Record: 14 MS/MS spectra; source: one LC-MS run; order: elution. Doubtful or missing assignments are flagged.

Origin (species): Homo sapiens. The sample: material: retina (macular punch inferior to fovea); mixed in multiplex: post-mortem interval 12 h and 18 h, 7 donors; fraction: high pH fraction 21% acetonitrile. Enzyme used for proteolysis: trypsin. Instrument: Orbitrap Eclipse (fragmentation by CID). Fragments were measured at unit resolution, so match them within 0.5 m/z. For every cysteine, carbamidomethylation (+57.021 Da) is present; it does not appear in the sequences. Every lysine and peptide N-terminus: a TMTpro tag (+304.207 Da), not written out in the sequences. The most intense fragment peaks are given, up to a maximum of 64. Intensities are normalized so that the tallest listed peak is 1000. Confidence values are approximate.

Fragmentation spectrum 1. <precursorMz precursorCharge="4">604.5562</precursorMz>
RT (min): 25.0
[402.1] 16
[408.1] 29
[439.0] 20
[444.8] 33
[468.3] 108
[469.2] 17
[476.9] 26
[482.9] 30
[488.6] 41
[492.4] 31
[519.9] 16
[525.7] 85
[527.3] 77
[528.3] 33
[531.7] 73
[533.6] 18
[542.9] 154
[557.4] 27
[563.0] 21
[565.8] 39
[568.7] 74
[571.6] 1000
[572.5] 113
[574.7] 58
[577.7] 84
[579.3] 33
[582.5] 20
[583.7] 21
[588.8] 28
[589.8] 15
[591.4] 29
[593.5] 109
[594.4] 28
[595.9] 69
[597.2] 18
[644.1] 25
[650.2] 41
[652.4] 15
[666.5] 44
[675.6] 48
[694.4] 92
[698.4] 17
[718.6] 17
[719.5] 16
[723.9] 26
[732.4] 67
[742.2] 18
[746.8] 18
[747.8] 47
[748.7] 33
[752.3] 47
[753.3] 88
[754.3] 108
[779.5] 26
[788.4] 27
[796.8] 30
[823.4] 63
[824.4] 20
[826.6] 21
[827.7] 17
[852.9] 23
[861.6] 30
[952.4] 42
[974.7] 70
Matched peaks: none made
Rank 1: unknown

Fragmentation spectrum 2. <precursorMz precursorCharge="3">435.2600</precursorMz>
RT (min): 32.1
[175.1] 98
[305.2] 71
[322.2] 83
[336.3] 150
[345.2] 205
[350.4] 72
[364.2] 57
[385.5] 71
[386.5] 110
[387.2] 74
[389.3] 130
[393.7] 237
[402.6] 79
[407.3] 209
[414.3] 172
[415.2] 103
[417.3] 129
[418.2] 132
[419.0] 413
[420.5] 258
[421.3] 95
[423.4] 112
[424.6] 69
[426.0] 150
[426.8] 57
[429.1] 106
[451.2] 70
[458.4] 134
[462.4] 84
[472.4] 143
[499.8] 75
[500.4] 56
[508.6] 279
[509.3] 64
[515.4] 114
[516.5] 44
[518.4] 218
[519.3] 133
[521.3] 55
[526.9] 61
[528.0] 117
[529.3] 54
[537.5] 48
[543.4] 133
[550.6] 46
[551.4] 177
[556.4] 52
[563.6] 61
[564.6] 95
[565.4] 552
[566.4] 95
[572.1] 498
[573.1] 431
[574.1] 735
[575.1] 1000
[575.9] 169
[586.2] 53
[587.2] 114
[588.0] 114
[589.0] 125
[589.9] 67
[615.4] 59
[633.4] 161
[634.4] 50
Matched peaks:
m/z 175.1: y_1 +R
m/z 389.3: y_3 +TL
m/z 518.4: y_4 +E
m/z 633.4: y_5 +D
m/z 515.4: b_2 +PL
m/z 336.3: b_3++ +R
m/z 393.7: b_4++ +D
m/z 458.4: b_5++ +E
m/z 565.4: b_7++ +TL
m/z 516.5: b_2 M+1
m/z 634.4: y_5 M+1
Rank 1: PLRDETLR
Estimated probability: 95%
Chemical formula: C50[13C]7H99N15[15N]2O17
Calculated monoisotopic mass: 1302.7580 Da
Mass error: +0.1 ppm
Bonds covered: 5 of 7
From protein: Tubby-related protein 1 (TULP1, O00294)
Residues whose order the peaks leave open: P1-L2, T6-L7

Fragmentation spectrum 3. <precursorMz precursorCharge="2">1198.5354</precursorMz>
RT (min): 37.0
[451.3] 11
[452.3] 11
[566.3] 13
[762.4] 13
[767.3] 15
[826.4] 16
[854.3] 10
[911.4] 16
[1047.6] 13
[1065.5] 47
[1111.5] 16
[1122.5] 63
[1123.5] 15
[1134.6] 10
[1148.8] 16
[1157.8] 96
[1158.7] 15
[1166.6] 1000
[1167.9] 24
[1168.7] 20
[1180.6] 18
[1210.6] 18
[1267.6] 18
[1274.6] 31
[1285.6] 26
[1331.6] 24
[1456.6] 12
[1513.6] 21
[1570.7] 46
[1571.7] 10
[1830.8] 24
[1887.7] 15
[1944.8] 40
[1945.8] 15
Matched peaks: none made
Rank 1: unassigned

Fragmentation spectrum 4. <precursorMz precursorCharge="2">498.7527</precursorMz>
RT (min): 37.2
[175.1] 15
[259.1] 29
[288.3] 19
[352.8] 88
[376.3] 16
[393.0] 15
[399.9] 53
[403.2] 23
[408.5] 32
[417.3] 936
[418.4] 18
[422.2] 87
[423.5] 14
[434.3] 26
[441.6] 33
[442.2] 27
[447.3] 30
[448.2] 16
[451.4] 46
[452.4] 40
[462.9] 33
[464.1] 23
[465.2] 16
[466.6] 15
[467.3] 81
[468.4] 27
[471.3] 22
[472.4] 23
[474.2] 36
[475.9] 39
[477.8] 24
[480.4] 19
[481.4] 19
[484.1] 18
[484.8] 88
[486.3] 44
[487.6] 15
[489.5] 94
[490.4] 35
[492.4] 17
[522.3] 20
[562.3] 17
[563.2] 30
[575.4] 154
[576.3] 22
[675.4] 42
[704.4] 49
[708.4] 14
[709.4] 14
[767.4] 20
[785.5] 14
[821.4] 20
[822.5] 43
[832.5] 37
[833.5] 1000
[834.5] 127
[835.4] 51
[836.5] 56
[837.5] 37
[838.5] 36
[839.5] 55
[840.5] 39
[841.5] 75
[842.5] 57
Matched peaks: none made
Rank 1: unassigned

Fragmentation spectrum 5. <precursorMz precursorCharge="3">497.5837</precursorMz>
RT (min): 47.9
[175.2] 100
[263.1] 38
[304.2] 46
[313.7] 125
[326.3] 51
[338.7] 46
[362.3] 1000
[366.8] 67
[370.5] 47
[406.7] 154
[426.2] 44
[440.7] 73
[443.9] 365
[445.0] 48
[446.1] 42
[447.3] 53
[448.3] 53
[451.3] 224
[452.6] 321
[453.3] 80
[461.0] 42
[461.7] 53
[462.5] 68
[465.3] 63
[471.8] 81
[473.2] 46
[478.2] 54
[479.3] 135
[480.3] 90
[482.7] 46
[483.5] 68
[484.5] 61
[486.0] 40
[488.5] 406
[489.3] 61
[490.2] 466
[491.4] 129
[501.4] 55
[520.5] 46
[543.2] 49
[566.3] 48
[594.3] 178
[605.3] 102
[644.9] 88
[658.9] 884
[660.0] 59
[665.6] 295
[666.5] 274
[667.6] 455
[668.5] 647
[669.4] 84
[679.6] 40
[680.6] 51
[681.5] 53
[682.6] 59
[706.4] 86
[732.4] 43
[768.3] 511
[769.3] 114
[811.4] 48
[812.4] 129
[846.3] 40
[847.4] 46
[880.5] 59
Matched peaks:
m/z 175.2: y_1 +R
m/z 304.2: y_2 +E
m/z 490.2: y_3 +W
m/z 605.3: y_4 +D
m/z 768.3: y_5 +Y
m/z 362.3: b_3++ +RFD
m/z 443.9: b_4++ +Y
m/z 501.4: b_5++ +D
m/z 594.3: b_6++ +W
m/z 658.9: b_7++ +E
m/z 473.2: y_3-NH3
m/z 706.4: b_3-NH3
m/z 491.4: y_3 M+1
m/z 769.3: y_5 M+1
Rank 1: RFDYDWER
Estimated probability: 90%
Chemical formula: C62[13C]7H96N16[15N]2O19
Calculated monoisotopic mass: 1489.7275 Da
Mass error: +1.2 ppm
Bonds covered: 5 of 7
Residues whose order the peaks leave open: R1-D3

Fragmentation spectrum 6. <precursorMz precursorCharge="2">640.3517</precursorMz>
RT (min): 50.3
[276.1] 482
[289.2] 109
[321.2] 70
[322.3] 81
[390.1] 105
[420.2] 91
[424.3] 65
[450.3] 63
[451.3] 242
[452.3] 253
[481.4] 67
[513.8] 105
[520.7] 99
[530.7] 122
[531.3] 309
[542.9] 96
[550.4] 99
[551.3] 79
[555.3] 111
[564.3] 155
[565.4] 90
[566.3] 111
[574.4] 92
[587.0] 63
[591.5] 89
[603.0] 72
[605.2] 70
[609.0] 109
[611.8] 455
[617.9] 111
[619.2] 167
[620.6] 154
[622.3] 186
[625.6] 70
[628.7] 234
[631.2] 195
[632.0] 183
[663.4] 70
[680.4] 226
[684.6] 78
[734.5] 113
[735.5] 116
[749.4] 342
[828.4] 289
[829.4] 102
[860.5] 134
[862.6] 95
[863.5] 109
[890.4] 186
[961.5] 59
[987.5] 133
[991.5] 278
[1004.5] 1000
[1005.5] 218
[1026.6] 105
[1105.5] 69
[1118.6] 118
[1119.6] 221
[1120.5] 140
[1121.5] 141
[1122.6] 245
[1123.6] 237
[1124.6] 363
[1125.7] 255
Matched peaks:
m/z 289.2: y_2 +NR
m/z 531.3: y_4 +LE
m/z 828.4: y_7 +PAE
m/z 452.3: b_1 +F
m/z 749.4: b_4 +PAE
m/z 862.6: b_5 +L
m/z 991.5: b_6 +E
m/z 1105.5: b_7 +N
m/z 424.3: a_1
m/z 829.4: y_7 M+1
Rank 1: FPAELENR
Estimated probability: 75%

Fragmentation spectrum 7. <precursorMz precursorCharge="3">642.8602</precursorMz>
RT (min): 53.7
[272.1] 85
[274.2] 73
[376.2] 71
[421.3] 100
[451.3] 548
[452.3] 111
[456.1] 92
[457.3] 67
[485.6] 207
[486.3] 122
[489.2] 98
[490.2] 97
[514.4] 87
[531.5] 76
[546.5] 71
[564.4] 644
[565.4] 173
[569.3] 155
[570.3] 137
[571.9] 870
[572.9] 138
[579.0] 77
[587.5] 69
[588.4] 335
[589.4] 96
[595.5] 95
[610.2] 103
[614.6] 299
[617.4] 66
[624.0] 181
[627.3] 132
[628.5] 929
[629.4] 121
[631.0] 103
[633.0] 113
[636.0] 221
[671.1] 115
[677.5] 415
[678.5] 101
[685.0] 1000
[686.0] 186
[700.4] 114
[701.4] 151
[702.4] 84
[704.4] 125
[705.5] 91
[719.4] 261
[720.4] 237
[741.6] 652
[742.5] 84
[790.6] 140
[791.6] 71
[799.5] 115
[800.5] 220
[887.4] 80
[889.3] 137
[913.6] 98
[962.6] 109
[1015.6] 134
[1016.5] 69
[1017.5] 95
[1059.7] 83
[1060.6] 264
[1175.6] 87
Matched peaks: none made
Rank 1: no peptide assigned

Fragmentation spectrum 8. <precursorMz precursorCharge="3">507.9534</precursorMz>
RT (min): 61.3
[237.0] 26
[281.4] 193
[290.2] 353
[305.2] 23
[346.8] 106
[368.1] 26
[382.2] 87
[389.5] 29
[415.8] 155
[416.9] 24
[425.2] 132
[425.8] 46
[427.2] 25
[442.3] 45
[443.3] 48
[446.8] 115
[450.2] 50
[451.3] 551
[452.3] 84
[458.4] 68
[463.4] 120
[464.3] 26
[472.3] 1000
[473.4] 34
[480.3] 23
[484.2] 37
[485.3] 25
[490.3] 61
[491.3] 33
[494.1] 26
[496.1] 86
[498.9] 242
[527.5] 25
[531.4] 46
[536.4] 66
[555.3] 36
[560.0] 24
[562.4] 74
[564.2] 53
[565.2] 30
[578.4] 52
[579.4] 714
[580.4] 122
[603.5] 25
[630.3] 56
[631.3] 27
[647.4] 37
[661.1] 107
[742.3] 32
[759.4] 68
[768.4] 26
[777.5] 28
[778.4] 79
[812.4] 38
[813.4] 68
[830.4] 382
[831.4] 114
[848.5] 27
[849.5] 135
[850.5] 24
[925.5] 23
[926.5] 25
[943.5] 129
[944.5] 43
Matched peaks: none made
Rank 1: no reliable match

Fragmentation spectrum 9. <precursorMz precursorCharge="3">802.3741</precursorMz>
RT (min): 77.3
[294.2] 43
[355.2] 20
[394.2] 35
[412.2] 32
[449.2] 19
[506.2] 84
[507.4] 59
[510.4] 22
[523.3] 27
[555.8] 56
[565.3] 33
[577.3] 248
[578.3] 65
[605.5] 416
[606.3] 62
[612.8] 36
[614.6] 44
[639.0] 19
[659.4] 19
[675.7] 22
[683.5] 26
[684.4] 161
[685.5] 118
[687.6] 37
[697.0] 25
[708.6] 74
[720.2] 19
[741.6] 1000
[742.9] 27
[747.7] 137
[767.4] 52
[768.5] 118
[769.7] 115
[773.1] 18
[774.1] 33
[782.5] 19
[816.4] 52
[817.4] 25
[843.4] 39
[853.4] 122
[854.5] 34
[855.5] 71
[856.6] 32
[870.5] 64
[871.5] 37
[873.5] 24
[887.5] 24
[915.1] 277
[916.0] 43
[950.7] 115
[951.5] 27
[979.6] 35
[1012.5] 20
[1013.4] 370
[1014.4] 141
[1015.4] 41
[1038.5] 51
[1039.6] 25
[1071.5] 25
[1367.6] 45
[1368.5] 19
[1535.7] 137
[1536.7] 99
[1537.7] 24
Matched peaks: none made
Rank 1: unassigned

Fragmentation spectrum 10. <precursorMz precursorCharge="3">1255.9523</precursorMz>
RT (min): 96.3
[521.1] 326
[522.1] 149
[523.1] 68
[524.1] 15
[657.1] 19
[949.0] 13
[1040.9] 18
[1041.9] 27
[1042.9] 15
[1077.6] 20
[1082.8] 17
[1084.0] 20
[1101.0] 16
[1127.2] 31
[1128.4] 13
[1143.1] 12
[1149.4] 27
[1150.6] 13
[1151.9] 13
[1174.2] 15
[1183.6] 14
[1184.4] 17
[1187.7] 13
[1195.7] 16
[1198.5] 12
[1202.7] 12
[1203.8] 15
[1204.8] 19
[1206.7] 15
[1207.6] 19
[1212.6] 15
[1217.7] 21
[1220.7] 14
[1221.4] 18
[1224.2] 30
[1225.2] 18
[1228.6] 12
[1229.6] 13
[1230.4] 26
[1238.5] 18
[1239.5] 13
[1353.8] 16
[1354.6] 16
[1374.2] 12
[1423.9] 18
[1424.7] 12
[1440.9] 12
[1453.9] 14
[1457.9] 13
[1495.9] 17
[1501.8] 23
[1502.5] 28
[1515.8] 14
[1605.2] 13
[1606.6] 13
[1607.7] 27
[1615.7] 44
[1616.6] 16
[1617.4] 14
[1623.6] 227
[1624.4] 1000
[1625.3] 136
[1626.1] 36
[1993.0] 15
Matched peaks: none made
Rank 1: no confident match

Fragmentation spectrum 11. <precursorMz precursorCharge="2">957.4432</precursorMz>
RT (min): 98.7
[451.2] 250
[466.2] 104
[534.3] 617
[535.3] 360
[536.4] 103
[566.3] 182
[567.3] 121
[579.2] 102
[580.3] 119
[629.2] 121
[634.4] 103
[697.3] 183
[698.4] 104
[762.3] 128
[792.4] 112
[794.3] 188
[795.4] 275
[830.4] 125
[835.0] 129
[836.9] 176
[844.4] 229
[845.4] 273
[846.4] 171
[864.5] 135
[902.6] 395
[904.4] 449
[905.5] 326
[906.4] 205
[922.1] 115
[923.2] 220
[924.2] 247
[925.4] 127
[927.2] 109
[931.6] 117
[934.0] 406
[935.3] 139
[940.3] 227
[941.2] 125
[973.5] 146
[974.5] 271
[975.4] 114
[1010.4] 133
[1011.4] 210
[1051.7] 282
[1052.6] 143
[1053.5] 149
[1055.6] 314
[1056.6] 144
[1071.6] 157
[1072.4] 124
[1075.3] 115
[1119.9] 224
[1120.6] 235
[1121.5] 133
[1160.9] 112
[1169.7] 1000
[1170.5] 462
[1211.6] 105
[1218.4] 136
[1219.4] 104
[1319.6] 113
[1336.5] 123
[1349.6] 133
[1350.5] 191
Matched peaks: none made
Rank 1: unidentified

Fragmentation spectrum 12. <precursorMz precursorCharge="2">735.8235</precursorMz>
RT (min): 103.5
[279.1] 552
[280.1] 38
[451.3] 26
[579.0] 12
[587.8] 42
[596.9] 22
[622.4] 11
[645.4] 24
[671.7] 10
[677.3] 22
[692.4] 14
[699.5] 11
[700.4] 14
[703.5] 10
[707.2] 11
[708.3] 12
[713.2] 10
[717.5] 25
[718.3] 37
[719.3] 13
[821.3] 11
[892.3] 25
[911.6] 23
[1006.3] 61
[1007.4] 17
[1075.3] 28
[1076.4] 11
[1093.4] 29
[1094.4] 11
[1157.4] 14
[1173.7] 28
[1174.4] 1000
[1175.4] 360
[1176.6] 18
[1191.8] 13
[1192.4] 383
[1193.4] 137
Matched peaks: none made
Rank 1: unidentified

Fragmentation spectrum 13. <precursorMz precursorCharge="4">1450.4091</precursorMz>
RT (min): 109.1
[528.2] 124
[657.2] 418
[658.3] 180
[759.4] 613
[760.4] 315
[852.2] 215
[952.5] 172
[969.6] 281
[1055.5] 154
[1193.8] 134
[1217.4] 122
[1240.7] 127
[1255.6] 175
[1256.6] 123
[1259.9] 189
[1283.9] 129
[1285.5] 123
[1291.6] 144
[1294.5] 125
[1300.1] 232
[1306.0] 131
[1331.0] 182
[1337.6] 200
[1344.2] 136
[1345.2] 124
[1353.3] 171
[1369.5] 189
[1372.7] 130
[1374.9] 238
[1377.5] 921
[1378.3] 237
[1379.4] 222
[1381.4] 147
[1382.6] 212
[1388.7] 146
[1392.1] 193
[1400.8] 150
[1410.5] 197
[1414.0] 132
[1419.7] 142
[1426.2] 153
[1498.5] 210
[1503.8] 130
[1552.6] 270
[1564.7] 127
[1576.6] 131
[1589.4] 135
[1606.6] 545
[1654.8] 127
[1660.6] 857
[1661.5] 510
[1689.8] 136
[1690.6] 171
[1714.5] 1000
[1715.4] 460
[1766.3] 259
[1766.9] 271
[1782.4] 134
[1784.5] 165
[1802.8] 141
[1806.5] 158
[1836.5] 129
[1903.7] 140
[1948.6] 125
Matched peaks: none made
Rank 1: no peptide assigned

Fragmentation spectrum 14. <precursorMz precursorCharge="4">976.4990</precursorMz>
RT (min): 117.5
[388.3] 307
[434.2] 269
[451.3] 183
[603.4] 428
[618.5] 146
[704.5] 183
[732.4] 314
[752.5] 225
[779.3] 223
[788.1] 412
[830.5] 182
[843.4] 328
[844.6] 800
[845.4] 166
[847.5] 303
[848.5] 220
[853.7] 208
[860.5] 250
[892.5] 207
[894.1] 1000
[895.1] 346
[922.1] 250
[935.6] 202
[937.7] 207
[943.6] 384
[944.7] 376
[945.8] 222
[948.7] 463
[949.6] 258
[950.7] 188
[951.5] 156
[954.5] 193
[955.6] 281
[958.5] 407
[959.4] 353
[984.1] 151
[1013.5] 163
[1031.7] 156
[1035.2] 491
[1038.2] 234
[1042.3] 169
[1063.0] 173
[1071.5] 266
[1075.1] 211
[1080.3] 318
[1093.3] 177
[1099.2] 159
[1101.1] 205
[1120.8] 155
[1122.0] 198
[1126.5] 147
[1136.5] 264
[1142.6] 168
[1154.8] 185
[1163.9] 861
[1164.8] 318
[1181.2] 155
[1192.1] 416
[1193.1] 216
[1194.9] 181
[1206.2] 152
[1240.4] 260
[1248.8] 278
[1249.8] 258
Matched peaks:
m/z 779.3: y_6
m/z 704.5: y_9++ +KPV
m/z 434.2: b_1 +E
m/z 830.5: b_5
m/z 943.6: b_6 +L
m/z 1071.5: b_7 +Q
m/z 1142.6: b_8 +A
m/z 922.1: b_15++
m/z 1035.2: b_17++ +LL
m/z 1099.2: b_18++ +Q
m/z 1163.9: b_19++ +E
m/z 1192.1: b_20++ +G
m/z 1248.8: b_21++ +L
Rank 1: EPEGLLQAGGQEAEELLQEGLKPVLEECDN
Estimated probability: 90%
Chemical formula: C155[13C]14H274N38[15N]4O60S
Calculated monoisotopic mass: 3901.9752 Da
Mass error: -2.1 ppm
Bonds covered: 12 of 29
From protein: Paraneoplastic antigen-like protein 6A (PNMA6A, P0CW24)
Residues whose order the peaks leave open: P2-L5, G9-E15, K22-V24, L25-N30